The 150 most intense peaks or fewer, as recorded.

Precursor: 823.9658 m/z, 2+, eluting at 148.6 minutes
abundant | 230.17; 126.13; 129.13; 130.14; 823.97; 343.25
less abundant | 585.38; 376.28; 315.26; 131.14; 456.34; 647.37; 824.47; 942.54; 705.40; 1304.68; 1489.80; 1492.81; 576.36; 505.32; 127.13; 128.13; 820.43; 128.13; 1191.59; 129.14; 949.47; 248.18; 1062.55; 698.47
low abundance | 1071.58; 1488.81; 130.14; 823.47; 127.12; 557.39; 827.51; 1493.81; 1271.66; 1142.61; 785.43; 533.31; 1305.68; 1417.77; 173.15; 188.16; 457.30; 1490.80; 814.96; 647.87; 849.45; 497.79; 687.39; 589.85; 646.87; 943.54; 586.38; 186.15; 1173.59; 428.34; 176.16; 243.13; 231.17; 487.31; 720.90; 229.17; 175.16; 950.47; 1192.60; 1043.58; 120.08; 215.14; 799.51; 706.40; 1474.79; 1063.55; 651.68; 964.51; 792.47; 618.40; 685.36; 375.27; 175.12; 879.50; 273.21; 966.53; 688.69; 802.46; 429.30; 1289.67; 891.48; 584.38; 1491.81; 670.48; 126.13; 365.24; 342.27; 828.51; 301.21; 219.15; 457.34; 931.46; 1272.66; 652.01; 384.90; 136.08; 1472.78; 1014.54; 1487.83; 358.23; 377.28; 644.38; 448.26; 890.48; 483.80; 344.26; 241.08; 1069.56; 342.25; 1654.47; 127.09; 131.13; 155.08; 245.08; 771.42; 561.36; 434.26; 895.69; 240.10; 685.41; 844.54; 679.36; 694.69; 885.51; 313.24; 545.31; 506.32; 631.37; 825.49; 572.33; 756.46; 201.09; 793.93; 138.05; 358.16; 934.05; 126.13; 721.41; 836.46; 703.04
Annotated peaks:
y(1) +K(tmt) 376.28
y(2) +E 505.32
y(3) +A 576.36
y(4) +E 705.40
y(5) +D 820.43
y(6) +E 949.47
y(7) +I 1062.55
y(8) +E 1191.59
y(9) +I 1304.68
b(1) +(tmt)-I 343.25
b(2) +I 456.34
b(3) +E 585.38
b(4) +I 698.47
b(5) +E 827.51
b(6) +D 942.54
b(7) +E 1071.58
b(8) +A 1142.61
b(9) +E 1271.66
y(2)-H2O 487.31
y(4)-H2O 687.39
y(6)-H2O 931.46
y(8)-H2O 1173.59
a(1) 315.26
a(2) 428.34
a(3) 557.39
a(4) 670.48
a(5) 799.51
a(7) 1043.58
precursor-H2O++ 814.96
precursor++ 823.97
int EA 201.09
int IE-CO 215.14
int IE 243.13
int ED 245.08
int IED 358.16
intact tag 230.17
tag reporter 126.13
tag reporter 126.13
tag reporter 126.13
tag reporter 127.12
tag reporter 127.13
tag reporter 128.13
tag reporter 128.13
tag reporter 129.13
tag reporter 129.14
tag reporter 130.14
tag reporter 130.14
tag reporter 131.13
tag reporter 131.14
intact tag iso1 231.17
b(1) iso1 344.26
y(1) iso1 377.28
b(2) iso1 457.34
y(2) iso1 506.32
b(3) iso1 586.38
y(4) iso1 706.40
precursor++ iso1 824.47
b(5) iso1 828.51
b(6) iso1 943.54
y(6) iso1 950.47
y(7) iso1 1063.55
y(8) iso1 1192.60
b(9) iso1 1272.66
y(9) iso1 1305.68
Peptide call: (tmt)-IIEIEDEAEK(tmt), probability 0.99
Error: -0.6 ppm | Explained intensity: 79% | Source protein: Tripartite motif-containing protein 29 (TRIM29, Q14134) | Protein positions: 282-291 | Protein's organism: Homo sapiens | Neutral mass: 1645.917 Da | Residues whose order the peaks leave open: none

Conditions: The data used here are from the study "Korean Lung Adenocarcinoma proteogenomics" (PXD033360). In terms of species, the sample is from Homo sapiens. The sample: material: lung tissue; clinical group: never-smoker lung adenocarcinoma without EGFR or ALK alteration; extract: tryptic peptides, high-pH reversed-phase fraction, global proteome; fraction: 20. For digestion, trypsin was used. Note that the data were acquired on Q Exactive with HCD fragmentation.